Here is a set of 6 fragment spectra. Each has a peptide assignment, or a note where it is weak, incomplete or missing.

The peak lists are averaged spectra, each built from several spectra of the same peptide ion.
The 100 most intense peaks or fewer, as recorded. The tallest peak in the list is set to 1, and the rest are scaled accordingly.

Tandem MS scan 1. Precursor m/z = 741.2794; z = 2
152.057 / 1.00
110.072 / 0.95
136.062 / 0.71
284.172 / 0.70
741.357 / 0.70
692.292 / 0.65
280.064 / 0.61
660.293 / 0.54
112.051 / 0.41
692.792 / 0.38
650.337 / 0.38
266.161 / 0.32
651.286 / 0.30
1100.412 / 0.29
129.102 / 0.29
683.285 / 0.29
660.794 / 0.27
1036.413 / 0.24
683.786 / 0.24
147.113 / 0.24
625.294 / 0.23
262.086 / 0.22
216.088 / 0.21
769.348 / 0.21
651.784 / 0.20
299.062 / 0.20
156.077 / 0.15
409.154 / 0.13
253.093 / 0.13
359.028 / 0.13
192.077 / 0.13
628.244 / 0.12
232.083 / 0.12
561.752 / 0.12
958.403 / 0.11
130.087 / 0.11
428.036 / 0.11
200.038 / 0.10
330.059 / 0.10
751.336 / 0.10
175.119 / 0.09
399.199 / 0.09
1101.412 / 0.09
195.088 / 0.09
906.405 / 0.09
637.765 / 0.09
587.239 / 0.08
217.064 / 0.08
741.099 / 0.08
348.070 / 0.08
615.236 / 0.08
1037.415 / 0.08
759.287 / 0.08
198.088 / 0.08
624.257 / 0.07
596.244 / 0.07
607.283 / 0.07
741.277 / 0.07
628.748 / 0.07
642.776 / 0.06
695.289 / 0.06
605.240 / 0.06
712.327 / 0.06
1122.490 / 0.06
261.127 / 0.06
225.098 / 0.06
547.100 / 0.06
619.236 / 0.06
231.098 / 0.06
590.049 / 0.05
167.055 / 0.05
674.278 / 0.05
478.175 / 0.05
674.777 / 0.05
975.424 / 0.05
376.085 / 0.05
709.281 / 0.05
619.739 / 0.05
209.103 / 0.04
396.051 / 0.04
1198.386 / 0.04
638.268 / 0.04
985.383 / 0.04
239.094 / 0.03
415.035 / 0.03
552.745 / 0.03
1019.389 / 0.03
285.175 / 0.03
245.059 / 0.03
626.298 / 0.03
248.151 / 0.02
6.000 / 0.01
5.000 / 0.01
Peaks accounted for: 147.113 y1 +K | 284.172 y2 +H | 399.199 y3 +D | 625.294 y5 +PE | 712.327 y6 +S | 769.348 y7 +G | 906.405 y8 +H | 262.086 b2 +M(ox)N | 409.154 b3 +F | 1198.386 b10 | 129.102 y1-H2O | 130.087 y1-NH3 | 266.161 y2-H2O | 607.283 y5-H2O | 751.336 y7-H2O | 975.424 y9-H3PO4 | 1122.490 y10-H3PO4 | 561.752 y10-H3PO4++ | 198.088 b2-CH4SO | 245.059 b2-NH3 | 478.175 b4-H3PO4 | 615.236 b5-H3PO4 | 759.287 b7-H3PO4 | 985.383 b9-H3PO4 | 1100.412 b10-H3PO4 | 619.236 b11-H3PO4++ | 692.292 parent-H3PO4++ | 709.281 parent-CH4SO++ | 741.277 parent++ | 110.072 immonium H | 285.175 y2 isotope | 619.739 b11-H3PO4++ isotope | 626.298 y5 isotope | 692.792 parent-H3PO4++ isotope | 1101.412 b10-H3PO4 isotope
Shortlist:
1. M(ox)NFS(ph)HGSPEDHK, probability 99%
Molecular formula: C58H85N18O24PS
Theoretical neutral mass: 1480.5442 Da
Organism: Escherichia coli
Order taken from the database: M1-N2, P8-E9

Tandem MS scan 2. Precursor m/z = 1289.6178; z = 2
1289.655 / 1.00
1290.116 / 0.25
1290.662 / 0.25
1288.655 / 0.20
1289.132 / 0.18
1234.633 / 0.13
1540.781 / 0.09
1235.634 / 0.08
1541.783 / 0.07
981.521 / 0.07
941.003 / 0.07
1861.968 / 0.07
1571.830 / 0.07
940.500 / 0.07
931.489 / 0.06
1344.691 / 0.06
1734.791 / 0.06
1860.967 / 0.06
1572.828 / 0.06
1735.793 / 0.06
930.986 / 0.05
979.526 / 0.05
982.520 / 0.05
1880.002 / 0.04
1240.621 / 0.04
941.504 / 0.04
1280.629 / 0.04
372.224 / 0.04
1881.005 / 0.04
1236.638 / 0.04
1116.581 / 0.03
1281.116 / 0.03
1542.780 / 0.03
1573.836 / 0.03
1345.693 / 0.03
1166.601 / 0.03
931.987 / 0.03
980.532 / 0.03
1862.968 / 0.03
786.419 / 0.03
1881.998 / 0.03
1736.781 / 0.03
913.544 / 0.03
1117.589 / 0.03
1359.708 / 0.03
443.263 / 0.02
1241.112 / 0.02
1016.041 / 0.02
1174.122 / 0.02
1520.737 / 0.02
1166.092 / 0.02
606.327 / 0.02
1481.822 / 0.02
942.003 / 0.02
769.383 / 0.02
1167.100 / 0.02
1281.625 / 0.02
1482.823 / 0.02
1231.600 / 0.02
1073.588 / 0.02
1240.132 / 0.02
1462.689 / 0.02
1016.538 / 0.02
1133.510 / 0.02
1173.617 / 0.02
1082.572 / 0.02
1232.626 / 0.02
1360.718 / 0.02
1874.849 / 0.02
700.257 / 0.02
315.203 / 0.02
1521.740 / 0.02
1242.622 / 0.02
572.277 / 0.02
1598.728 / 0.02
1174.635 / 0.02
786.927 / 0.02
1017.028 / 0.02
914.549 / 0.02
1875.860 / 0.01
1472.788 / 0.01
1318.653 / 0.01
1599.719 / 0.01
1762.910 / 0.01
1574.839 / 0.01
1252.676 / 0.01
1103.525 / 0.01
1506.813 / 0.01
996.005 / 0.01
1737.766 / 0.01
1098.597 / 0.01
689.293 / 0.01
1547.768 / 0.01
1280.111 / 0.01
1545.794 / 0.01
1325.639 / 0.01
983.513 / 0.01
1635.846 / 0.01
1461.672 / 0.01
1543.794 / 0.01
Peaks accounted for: 315.203 y3 +PAK | 372.224 y4 +G | 443.263 y5 +A | 606.327 y6 +Y | 769.383 y7 +Y | 979.526 y9 +PI | 1116.581 y10 +H | 1231.600 y11 +D | 1359.708 y12 +K | 1472.788 y13 +I | 1635.846 y14 +Y | 1860.967 y16 +PQ | 930.986 y16++ | 1016.041 y18++ +GL | 700.257 b7-H2O | 931.489 y16++ isotope | 931.987 y16++ 2nd isotope | 980.532 y9 isotope | 1016.538 y18++ isotope | 1017.028 y18++ 2nd isotope | 1117.589 y10 isotope | 1360.718 y12 isotope | 1861.968 y16 isotope | 1862.968 y16 2nd isotope
Shortlist:
1. MDN(deam)GEGLPQYIKDHPIYYAGPAK, probability 99%
Molecular formula: C117H172N28O36S
Theoretical neutral mass: 2577.2210 Da
Organism: Escherichia coli
Order taken from the database: M1-E5, G6-L7, P8-Q9, P15-I16, P21-K23

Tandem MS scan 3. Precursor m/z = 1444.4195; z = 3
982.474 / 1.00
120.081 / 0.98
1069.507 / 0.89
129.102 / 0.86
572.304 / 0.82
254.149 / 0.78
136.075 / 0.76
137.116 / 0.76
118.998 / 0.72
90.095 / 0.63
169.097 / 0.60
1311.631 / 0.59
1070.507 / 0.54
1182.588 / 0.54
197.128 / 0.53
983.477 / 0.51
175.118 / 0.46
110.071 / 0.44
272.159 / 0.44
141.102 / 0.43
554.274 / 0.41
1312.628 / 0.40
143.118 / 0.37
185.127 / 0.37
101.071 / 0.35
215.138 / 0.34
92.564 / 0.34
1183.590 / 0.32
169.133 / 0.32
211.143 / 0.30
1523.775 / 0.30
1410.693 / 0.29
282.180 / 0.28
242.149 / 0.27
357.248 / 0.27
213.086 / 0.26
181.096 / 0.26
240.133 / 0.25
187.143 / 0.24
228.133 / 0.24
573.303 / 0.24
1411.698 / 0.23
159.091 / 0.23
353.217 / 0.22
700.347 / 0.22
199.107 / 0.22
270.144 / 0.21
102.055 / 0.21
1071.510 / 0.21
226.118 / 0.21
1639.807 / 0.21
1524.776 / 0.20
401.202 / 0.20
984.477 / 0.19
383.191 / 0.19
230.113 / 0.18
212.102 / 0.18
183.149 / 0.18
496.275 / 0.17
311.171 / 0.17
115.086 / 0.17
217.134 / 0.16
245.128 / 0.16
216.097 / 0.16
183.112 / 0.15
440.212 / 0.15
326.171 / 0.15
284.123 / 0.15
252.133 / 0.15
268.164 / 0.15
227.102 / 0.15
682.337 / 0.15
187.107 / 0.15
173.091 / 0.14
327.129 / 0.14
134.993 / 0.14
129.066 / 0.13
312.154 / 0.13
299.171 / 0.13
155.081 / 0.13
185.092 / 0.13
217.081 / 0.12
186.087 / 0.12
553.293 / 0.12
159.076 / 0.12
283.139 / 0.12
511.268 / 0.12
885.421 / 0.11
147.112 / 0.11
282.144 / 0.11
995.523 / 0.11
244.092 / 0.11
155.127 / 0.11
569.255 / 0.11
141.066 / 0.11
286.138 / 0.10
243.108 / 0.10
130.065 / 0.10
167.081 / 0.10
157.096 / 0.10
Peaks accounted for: 175.118 y1 +R | 885.421 y8 | 982.474 y9 +P | 1069.507 y10 +S | 1182.588 y11 +I | 1311.631 y12 +E | 1410.693 y13 +V | 1523.775 y14 +L | 215.138 b2 +LT | 272.159 b3 +G | 700.347 b7 | 554.274 y5-NH3 | 197.128 b2-H2O | 254.149 b3-H2O | 496.275 b5-H2O | 553.293 b6-H2O | 682.337 b7-H2O | 187.143 a2 | 228.133 AGV internal | 283.139 PNA internal | 299.171 QLG internal | 401.202 TGLE internal | 101.071 immonium Q | 102.055 immonium E | 983.477 y9 isotope | 984.477 y9 2nd isotope | 1070.507 y10 isotope | 1071.510 y10 2nd isotope | 1183.590 y11 isotope | 1312.628 y12 isotope | 1411.698 y13 isotope | 1524.776 y14 isotope
Shortlist:
1. LTGLEGEQLGIVSLREALEKAEEAGVDLVEISPNAEPPVCR, probability 90%
Molecular formula: C187H312N50O65S
Theoretical neutral mass: 4330.2366 Da
Organism: Escherichia coli
Order taken from the database: L1-T2, L4-E7, Q8-D27, N34-C40

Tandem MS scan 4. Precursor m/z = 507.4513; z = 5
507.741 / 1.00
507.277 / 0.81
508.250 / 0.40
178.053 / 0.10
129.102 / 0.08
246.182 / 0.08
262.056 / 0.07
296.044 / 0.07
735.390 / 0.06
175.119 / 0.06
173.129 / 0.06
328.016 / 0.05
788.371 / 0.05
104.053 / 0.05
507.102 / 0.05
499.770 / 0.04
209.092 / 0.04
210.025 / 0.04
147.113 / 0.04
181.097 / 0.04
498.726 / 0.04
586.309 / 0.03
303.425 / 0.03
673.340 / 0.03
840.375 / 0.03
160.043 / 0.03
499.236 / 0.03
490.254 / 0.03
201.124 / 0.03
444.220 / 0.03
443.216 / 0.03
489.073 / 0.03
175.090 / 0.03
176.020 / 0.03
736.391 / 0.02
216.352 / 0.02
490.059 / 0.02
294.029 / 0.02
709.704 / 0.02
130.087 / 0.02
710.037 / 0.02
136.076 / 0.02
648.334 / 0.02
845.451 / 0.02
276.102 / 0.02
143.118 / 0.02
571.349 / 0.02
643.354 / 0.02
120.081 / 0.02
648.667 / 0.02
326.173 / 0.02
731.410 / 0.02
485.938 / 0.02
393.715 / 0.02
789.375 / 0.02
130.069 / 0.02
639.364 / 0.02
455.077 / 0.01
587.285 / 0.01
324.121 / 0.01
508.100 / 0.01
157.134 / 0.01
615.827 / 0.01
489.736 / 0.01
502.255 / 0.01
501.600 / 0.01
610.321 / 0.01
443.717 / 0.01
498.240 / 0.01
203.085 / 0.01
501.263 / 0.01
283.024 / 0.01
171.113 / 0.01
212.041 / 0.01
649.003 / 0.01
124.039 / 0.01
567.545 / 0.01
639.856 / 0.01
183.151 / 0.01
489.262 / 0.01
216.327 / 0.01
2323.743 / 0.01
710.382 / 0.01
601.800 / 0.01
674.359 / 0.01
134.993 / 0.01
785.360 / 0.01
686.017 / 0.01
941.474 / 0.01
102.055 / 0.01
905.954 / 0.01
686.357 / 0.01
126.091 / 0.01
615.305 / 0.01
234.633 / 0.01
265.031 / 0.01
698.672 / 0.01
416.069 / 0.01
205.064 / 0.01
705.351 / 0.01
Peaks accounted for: 147.113 y1 +K | 246.182 y2 +V | 571.349 y5 +PID | 648.334 y18+++ | 686.017 y19+++ +I | 709.704 y20+++ +A | 203.085 b2 +MA | 129.102 y1-H2O | 130.087 y1-NH3 | 905.954 y17-NH3++ | 587.285 b12-H2O++ | 175.090 a2 | 102.055 immonium E | 104.053 immonium M | 648.667 y18+++ isotope | 649.003 y18+++ 2nd isotope | 686.357 y19+++ isotope | 710.037 y20+++ isotope | 710.382 y20+++ 2nd isotope
Shortlist:
1. MAGM(ox)AIDGKDKGEAENEAKPIDVK, probability 55%
2. M(ox)AGMAIDGKDKGEAENEAKPIDVK, probability 30%
Organism: Escherichia coli

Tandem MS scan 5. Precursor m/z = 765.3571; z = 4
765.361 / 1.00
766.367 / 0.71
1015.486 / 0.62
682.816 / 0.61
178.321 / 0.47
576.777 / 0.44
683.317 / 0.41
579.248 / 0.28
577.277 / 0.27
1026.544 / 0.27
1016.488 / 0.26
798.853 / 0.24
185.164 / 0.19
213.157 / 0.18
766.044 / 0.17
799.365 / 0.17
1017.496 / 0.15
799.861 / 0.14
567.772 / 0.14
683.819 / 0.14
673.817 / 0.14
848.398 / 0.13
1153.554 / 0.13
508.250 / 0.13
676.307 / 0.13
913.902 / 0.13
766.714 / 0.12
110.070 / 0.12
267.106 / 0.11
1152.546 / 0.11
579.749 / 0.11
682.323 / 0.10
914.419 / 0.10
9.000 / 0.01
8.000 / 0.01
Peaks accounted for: 579.248 y5 | 676.307 y6 +P | 1015.486 y9 +PNK | 508.250 y9++ | 1152.546 y10 +H | 576.777 y10++ | 682.816 y12++ +PN(deam) | 798.853 y14++ +TM | 848.398 y15++ +V | 913.902 y16++ +M | 213.157 b2 +LV | 567.772 y10-H2O++ | 673.817 y12-H2O++ | 185.164 a2 | 110.070 immonium H | 577.277 y10++ isotope | 683.317 y12++ isotope | 683.819 y12++ 2nd isotope | 799.365 y14++ isotope | 799.861 y14++ 2nd isotope | 1016.488 y9 isotope | 1017.496 y9 2nd isotope | 1153.554 y10 isotope
Shortlist:
1. LVIENYQGEGEMVTMPN(deam)HPNKPEMGSR, probability 90%
Molecular formula: C129H204N36O44S3
Theoretical neutral mass: 3057.3994 Da
Organism: Escherichia coli
Order taken from the database: L1-V2, I3-E11, T14-M15, P16-N17, P19-K21, E23-R27

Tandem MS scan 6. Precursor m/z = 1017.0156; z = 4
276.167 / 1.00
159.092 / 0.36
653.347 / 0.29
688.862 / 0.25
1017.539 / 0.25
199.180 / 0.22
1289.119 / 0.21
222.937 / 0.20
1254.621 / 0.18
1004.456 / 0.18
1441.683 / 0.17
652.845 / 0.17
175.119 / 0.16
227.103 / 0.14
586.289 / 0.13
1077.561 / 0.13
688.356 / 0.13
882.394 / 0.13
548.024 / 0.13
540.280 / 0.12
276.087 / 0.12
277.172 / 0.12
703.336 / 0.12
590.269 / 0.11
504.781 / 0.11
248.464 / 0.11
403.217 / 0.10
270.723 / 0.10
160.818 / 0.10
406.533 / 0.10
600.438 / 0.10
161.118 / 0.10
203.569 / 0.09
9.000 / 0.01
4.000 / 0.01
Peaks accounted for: 175.119 y1 +R | 276.167 y2 +T | 1004.456 y8 | 1254.621 y10 +HI | 1077.561 b8 | 653.347 b10++ +IN(deam) | 688.862 b11++ +A | 199.180 a2 | 227.103 PE internal | 586.289 PPEYV internal | 159.092 immonium W | 277.172 y2 isotope
Shortlist:
1. LLWLNHHYIN(deam)ALPPEYVATHLQWHIEQENIDTR, probability 35%
2. LLWLN(deam)HHYINALPPEYVATHLQWHIEQENIDTR, probability 15%
3. LLWLNHHYINALPPEYVATHLQWHIEQEN(deam)IDTR, probability 10%

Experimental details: In terms of species, the sample is from Escherichia coli. Fragmentation technique: HCD.